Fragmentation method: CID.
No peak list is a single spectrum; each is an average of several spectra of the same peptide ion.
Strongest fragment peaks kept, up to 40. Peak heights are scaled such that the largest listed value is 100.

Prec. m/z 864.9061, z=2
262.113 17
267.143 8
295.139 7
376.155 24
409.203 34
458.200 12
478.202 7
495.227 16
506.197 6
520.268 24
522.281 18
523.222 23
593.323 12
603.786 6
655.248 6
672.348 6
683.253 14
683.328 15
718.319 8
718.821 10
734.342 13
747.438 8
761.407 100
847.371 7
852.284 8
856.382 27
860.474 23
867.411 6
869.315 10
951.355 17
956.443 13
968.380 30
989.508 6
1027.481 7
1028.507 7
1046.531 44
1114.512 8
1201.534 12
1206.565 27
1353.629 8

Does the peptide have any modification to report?
Yep: carbamidomethylation on C5.

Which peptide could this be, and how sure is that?
FNNFC(+57.02)GEVPAAIFDK
Confidence in the match: near certain
Lower-ranked matches: nothing close

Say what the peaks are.
* 409.203 = y3
* 522.281 = y4
* 593.323 = y5
* 761.407 = y7
* 860.474 = y8
* 989.508 = y9
* 1046.531 = y10
* 1206.565 = y11
* 603.786 = y11 2+
* 1353.629 = y12
* 734.342 = y13 2+
* 262.113 = b2
* 376.155 = b3
* 523.222 = b4
* 683.253 = b5
* 869.315 = b7
* 968.380 = b8
* 506.197 = b4-NH3
* 852.284 = b7-NH3
* 951.355 = b8-NH3
* 495.227 = a4
* 655.248 = a5
* 856.382 = prec-NH3 2+

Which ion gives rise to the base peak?
You are looking at y7 at m/z 761.407, which corresponds to the last 7 residues (PAAIFDK), charge 1+.

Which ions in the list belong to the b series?
b2, b3, b4, b5, b7 and b8.

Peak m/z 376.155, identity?
m/z: 376.155 | Ion: b3 | Description: the first 3 residues (FNN), charge 1+